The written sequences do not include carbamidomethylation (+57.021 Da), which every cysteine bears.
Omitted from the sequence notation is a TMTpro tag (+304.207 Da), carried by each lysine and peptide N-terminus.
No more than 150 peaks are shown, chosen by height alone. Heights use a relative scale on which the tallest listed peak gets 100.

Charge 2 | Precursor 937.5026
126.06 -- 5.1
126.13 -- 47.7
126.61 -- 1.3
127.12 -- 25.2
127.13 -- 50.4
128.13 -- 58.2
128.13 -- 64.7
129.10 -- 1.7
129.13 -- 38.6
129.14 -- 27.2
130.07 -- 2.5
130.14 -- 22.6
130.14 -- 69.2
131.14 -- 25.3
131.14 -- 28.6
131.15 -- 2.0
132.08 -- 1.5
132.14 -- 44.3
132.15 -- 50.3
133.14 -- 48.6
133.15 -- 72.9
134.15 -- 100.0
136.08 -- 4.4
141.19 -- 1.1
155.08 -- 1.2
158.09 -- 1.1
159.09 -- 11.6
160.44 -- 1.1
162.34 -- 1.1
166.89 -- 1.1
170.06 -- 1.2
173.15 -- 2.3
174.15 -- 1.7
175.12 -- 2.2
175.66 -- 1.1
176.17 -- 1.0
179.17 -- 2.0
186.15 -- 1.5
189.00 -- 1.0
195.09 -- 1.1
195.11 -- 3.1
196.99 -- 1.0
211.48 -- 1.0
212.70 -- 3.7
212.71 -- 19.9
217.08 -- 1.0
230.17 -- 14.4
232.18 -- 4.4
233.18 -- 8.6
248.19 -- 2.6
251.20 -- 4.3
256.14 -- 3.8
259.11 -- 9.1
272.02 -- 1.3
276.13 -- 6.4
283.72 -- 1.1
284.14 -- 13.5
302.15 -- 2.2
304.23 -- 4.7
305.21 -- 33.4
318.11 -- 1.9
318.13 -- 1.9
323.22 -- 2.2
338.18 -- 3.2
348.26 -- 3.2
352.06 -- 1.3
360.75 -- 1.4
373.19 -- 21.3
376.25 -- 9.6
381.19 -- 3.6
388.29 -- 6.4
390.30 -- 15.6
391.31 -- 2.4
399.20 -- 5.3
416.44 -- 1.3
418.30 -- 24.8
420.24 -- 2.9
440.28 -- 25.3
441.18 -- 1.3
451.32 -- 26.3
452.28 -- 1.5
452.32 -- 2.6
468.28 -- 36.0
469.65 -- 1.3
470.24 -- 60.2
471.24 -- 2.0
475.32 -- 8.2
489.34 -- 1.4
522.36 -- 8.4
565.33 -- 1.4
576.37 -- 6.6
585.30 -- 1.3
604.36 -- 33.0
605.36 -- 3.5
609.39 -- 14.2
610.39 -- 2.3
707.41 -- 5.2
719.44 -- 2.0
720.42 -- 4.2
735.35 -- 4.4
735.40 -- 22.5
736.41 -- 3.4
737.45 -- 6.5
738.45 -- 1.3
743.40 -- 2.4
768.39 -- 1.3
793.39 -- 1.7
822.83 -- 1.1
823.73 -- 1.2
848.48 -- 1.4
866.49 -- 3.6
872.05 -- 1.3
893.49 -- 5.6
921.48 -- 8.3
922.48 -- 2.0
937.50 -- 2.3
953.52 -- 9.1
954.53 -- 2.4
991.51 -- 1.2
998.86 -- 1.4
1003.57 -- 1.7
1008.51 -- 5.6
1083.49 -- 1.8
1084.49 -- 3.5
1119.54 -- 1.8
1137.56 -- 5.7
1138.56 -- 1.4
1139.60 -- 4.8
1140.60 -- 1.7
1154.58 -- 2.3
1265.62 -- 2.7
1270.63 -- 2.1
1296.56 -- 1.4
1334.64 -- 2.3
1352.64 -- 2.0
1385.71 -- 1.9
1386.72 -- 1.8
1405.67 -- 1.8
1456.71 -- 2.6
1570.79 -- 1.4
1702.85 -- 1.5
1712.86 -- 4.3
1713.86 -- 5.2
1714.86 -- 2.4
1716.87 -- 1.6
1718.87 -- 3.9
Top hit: LGEMWSEQSAK
P(correct): 0.99
Chemical formula: C70[13C]14H134N16[15N]4O25S | Calculated monoisotopic mass: 1872.9901 Da | Precursor mass error: +0.3 ppm | Share of listed intensity explained: 74% | Observed mass: 1872.991 Da | Order not shown by the fragments: none
Interpreted peaks:
451.32,y1 +K
522.36,y2 +A
609.39,y3 +S
737.45,y4 +Q
866.49,y5 +E
953.52,y6 +S
1139.60,y7 +W
1270.63,y8 +M
1456.71,y10 +GE
418.30,b1 +L
475.32,b2 +G
604.36,b3 +E
735.40,b4 +M
921.48,b5 +W
1008.51,b6 +S
1137.56,b7 +E
1265.62,b8 +Q
1352.64,b9 +S
719.44,y4-18
720.42,y4-17
848.48,y5-18
1119.54,b7-18
1334.64,b9-18
1405.67,b10-18
390.30,a1
576.37,a3
707.41,a4
893.49,a5
937.50,precursor(2+)
318.11,GEM internal
159.09,imm. W
305.21,whole tag
126.13,reporter ion
127.12,reporter ion
127.13,reporter ion
128.13,reporter ion
128.13,reporter ion
129.13,reporter ion
129.14,reporter ion
130.14,reporter ion
130.14,reporter ion
131.14,reporter ion
131.14,reporter ion
131.15,reporter ion
132.14,reporter ion
132.15,reporter ion
133.14,reporter ion
133.15,reporter ion
134.15,reporter ion
391.31,a1 M+1
452.32,y1 M+1
605.36,b3 M+1
610.39,y3 M+1
736.41,b4 M+1
738.45,y4 M+1
922.48,b5 M+1
954.53,y6 M+1
1138.56,b7 M+1
1140.60,y7 M+1

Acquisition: The sample is from Rattus norvegicus. Experimental condition: material: whole brain. Proteolytic enzyme: trypsin. Instrument used: Orbitrap Fusion. Fragmentation used: HCD.